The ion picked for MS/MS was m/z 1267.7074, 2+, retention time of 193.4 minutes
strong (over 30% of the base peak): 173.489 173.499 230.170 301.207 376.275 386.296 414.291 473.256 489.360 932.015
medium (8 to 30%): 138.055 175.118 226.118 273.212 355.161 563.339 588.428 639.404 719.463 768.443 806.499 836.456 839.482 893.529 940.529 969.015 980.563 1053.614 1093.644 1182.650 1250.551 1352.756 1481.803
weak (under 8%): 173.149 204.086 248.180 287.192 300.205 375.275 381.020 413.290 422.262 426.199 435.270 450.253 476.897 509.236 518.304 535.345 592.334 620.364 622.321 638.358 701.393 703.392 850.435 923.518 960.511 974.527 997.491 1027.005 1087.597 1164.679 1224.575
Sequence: (tmt)-ALPQEATIESTAISSSMVIK(tmt) [almost certain]
Chemical formula: C105[13C]8H194N24[15N]2O36S
Calculated mass: 2533.4079 Da
Mass error: -3.0 ppm
Measured neutral mass: 2533.400 Da
Residues the ladder does not order: P3-Q4, S10-T11
Fragment matches: 414.291 (b2), 301.207 (b1), 230.170 (tag ion), 376.275 (y1), 386.296 (a2), 489.360 (y2), 273.212 (a1), 768.443 (b5), 940.529 (b7), 839.482 (b6), 980.563 (y7), 588.428 (y3), 355.161 (internal-PQE), 1182.650 (b9), 226.118 (internal-PQ), 806.499 (y5), 1053.614 (b8), 1093.644 (y8), 893.529 (y6), 1352.756 (y11), 719.463 (y4), 639.404 (b4), 1481.803 (y12), 1164.679 (y9), 426.199 (internal-PQEA)

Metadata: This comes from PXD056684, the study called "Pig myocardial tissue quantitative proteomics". Sample organism: Sus scrofa domesticus. Digestion was done with trypsin. Instrument and fragmentation method: Orbitrap Fusion, HCD.